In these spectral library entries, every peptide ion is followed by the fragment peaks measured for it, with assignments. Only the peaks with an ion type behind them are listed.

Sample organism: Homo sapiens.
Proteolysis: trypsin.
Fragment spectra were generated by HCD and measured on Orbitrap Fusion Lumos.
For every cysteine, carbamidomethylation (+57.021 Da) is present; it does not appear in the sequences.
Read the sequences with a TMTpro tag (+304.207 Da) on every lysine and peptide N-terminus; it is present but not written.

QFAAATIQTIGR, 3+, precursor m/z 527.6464
120.08:50 "immonium F"
175.12:14 "y1+"
232.14:19 "y2+"
305.21:37 "intact tag"
345.22:13 "y3+"
433.27:98 "b1+"
446.27:42 "y4+"
552.35:13 "a2+"
556.32:18 "y5-H2O+"
557.30:20 "y5-NH3+"
574.33:100 "y5+"
580.34:88 "b2+"
651.38:98 "b3+"
687.42:46 "y6+"
722.42:73 "b4+"
788.46:53 "y7+"
793.45:30 "b5+"
841.49:13 "y8-H2O+"
859.50:33 "y8+"
876.49:31 "b6-H2O+"
894.50:14 "b6+"
912.53:18 "y9-H2O+"
930.54:36 "y9+"
Estimated confidence: 0.90

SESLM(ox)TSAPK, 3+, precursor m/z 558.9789
231.08:7 "int M(ox)T-H2O"
249.09:3 "int M(ox)T"
274.69:31 "y2++"
305.21:6 "intact tag"
392.25:2 "b1+"
451.32:26 "y1+"
521.29:8 "b2+"
548.37:100 "y2+"
580.33:2 "a3+"
590.31:13 "b3-H2O+"
608.32:37 "b3+"
619.41:9 "y3+"
693.41:5 "a4+"
703.39:12 "b4-H2O+"
706.44:4 "y4+"
721.41:64 "b4+"
804.44:4 "b5-CH4SO+"
807.49:5 "y5+"
868.44:10 "b5+"
969.49:2 "b6+"
1038.51:2 "b7-H2O+"
1056.52:2 "b7+"
Estimated confidence: 0.99

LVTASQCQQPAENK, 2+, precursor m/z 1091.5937
305.21:20 "intact tag"
390.30:14 "a1+"
418.30:47 "b1+"
451.32:27 "y1+"
517.37:39 "b2+"
565.36:33 "y2+"
618.42:30 "b3+"
671.44:8 "b4-H2O+"
689.45:20 "b4+"
694.41:20 "y3+"
776.48:13 "b5+"
862.50:100 "y5+"
886.53:7 "b6-H2O+"
904.54:13 "b6+"
973.53:9 "y6-NH3+"
1036.58:4 "a7+"
1064.57:6 "b7+"
1065.58:8 "b7+ isotope"
1082.60:5 "prec-H2O++"
1101.60:7 "y7-NH3+"
1118.62:7 "y7+"
1164.64:5 "a8+"
1192.63:11 "b8+"
1278.65:9 "y8+"
1292.69:5 "a9+"
1293.69:7 "a9+ isotope"
1320.69:28 "b9+"
1321.69:41 "b9+ isotope"
1493.74:7 "y10+"
1494.74:11 "y10+ isotope"
1665.82:10 "y12+"
1714.84:5 "b13-NH3+"
Estimated confidence: 0.99

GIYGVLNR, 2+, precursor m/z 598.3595
136.08:17 "immonium Y"
158.09:16 "y1-NH3+"
175.12:89 "y1+"
272.14:30 "y2-NH3+"
305.21:32 "intact tag"
362.24:31 "b1+"
385.22:13 "y3-NH3+"
402.25:13 "y3+"
475.32:36 "b2+"
558.34:16 "y5+"
589.85:30 "prec-NH3++"
638.38:20 "b3+"
695.41:80 "b4+"
721.40:29 "y6+"
766.48:22 "a5+"
794.47:100 "b5+"
834.48:15 "y7+"
907.56:42 "b6+"
Estimated confidence: 0.99